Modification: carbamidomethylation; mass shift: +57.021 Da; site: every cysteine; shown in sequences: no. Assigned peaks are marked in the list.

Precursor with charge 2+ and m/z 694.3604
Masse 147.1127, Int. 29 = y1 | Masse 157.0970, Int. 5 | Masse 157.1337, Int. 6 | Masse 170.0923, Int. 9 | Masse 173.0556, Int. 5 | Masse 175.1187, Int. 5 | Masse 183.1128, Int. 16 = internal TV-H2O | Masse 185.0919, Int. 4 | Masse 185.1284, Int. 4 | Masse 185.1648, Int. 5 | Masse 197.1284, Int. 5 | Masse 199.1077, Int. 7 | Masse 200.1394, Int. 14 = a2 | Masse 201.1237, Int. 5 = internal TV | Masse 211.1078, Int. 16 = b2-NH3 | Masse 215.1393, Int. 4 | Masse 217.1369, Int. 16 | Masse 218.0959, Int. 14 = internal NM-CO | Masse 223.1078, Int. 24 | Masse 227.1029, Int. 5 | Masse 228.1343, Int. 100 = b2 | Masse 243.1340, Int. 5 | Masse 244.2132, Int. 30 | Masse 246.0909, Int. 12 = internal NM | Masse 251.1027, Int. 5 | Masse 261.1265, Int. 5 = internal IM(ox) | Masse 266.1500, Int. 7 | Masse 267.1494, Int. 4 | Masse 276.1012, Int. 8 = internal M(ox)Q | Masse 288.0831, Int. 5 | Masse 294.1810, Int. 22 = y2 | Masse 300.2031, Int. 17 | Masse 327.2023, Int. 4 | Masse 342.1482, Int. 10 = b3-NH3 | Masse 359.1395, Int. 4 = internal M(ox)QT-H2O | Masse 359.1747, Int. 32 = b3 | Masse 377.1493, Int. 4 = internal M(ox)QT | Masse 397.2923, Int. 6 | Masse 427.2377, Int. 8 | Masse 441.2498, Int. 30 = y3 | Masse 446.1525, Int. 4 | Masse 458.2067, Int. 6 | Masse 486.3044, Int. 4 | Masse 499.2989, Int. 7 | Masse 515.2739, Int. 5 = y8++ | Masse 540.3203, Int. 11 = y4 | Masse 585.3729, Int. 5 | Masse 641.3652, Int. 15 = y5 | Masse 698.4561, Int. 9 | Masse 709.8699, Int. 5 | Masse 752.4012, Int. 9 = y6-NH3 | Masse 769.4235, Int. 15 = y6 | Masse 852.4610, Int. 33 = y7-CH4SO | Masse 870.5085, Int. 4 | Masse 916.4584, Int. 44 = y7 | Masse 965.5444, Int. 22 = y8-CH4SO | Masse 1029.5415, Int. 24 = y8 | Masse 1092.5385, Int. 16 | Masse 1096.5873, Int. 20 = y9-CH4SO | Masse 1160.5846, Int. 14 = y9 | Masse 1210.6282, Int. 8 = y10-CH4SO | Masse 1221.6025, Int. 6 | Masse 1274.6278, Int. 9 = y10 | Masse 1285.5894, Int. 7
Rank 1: INMIM(ox)QTVFFK (99%)
Mods: oxidation on M5
Monoisotopic mass: 1386.7040 Da
Explained intensity: 67%
Cleavages seen: 10 of 10
Protein: pyruvate dehydrogenase (NADP(+)) (EHI_051060, C4LTX6)
Protein positions: 553-563
Species: Entamoeba histolytica
Order not shown by the fragments: none

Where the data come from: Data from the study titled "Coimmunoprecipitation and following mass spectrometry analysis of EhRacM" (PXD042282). The sample is from Entamoeba histolytica HM-1:IMSS. Recorded for this sample: strain: HM-1:IMSS; material: trophozoites; genotype: empty vector (pEhEx-HA mock); treatment: DSP crosslinking; medium: BIS medium; extract: anti-HA co-immunoprecipitation eluate. The proteins had been digested by trypsin. Measurements were performed with Orbitrap Fusion Lumos as the instrument.